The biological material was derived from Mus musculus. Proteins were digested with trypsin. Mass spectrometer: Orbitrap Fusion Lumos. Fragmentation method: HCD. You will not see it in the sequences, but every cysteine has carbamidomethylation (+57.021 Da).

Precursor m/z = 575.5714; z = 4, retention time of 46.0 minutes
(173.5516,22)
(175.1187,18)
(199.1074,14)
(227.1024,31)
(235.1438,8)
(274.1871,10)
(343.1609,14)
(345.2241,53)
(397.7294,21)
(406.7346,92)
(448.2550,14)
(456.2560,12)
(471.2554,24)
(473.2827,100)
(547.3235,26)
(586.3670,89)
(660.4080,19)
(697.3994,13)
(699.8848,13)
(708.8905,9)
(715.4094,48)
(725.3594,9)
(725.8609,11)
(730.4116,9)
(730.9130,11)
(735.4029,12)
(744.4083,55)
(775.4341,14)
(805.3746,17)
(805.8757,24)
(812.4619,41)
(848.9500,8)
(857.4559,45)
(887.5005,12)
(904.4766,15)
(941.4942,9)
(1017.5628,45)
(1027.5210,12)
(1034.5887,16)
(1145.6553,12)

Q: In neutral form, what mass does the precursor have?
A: 2298.256 Da, where the mass equals 4 times (m/z − 1.00728).

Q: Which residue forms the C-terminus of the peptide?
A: Arginine (R).

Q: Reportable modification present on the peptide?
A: No, none to report.

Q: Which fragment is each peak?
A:
mz,ion
175.1187,y1
199.1074,int PE-28
227.1024,int PE
274.1871,y2
343.1609,int PSSA
345.2241,y3
397.7294,y7-18^2
406.7346,y7^2
448.2550,b4
456.2560,y4-17
473.2827,y4
547.3235,b5
586.3670,y5
660.4080,b6
697.3994,y6-18
699.8848,b13-18^2
708.8905,b13^2
715.4094,y6
735.4029,b14-18^2
744.4083,b14^2
775.4341,b7
812.4619,y7
848.9500,b16-17^2
857.4559,b16^2
904.4766,b8
1017.5628,b9
1145.6553,b10

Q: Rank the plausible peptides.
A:
* KYGVVLDEIKPSSAPELQAVR (confidence 0.99)